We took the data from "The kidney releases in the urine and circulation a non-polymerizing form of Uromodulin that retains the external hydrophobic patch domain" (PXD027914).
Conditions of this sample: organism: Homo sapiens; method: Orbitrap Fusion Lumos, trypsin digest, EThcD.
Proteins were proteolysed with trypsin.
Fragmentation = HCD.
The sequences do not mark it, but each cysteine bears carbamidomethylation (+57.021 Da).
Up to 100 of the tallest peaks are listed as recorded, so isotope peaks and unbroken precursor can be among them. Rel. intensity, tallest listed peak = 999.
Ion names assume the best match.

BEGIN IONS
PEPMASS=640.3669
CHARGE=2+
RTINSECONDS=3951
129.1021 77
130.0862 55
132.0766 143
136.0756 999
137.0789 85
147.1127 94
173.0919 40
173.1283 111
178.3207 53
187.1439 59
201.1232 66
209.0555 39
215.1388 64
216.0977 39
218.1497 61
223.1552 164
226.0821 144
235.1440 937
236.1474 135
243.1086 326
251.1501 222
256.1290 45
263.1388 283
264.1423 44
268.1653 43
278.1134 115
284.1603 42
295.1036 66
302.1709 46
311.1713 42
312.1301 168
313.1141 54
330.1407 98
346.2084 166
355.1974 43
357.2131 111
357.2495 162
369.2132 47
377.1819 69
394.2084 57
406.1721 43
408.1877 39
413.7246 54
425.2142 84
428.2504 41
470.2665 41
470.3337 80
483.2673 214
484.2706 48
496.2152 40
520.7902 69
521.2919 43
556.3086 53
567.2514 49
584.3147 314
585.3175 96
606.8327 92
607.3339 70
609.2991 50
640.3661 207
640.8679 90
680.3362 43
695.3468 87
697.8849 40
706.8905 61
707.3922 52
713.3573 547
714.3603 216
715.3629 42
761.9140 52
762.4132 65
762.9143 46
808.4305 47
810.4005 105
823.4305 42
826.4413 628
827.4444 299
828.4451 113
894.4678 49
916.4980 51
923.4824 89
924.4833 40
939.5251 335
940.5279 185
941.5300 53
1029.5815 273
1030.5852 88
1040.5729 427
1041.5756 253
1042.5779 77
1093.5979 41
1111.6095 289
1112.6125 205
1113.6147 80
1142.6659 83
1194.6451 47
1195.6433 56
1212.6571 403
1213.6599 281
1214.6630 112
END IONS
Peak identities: 147.1127 = y1 +K, 357.2495 = y3 +PL, 470.3337 = y4 +L, 916.4980 = y8, 1029.5815 = y9 +L, 1142.6659 = y10 +L, 251.1501 = b2 +HL, 810.4005 = b7, 923.4824 = b8 +L, 129.1021 = y1-H2O, 130.0862 = y1-NH3, 223.1552 = a2, 640.3661 = prec++, 640.8679 = prec++ iso1, 924.4833 = b8 iso1, 1030.5852 = y9 iso1
What it could be:
- HLLETTDLPLK [fairly high]
Molecular formula: C58H98N14O18; Monoisotopic mass: 1278.7184 Da; Intensity explained: 14%; Backbone bonds with an ion: 6 of 10; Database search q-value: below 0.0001; Measured neutral mass: 1278.719 Da; Residues the ladder does not order: E4-D7, P9-L10